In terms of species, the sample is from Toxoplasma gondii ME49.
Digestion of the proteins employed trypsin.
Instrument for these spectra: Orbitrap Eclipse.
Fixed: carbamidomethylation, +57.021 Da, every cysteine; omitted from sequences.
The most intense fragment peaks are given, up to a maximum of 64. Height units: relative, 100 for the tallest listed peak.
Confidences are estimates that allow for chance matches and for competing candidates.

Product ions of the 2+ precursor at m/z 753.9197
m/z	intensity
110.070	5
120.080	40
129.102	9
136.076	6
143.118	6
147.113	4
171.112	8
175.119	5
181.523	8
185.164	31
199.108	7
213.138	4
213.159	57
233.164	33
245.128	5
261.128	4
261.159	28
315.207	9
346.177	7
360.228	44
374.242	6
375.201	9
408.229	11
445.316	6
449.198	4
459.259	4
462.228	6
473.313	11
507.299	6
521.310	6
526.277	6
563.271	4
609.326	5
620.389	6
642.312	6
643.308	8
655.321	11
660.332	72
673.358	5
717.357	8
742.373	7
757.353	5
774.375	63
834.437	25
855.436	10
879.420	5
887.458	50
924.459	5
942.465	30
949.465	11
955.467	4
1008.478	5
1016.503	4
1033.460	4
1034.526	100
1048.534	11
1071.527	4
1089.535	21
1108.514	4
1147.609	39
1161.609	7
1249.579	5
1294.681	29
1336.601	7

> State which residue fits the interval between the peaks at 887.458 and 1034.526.
That is a gap of 147.068, so it matches phenylalanine (F) (residue mass 147.068).

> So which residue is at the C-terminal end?
Lysine, i.e. K.

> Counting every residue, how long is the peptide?
Residue count: 14.

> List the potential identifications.
- VLFIFINPTSGGNK | 0.99

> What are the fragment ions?
y10	1034.526
y7	660.332
y8	774.375
b2	213.159
y9	887.458
b3	360.228
Imm-F	120.080
y11	1147.609
a2	185.164
y12	1294.681
y2	261.159
internal-FIF	408.229
b4	473.313
y4	375.201
y1-18	129.102
y7-17	643.308
a4	445.316
internal-LFI	374.242
y7-18	642.312
y5	462.228
internal-LFIF	521.310
y8-17	757.353
y1	147.113
Looks chimeric with: TPFLVDPQLFDSK/2 at m/z 753.90, with b2 199.108, b3 346.177, b4 459.259, y5 609.326, b6 673.358, y7 834.437, y8 949.465, y9 1048.534, y10 1161.609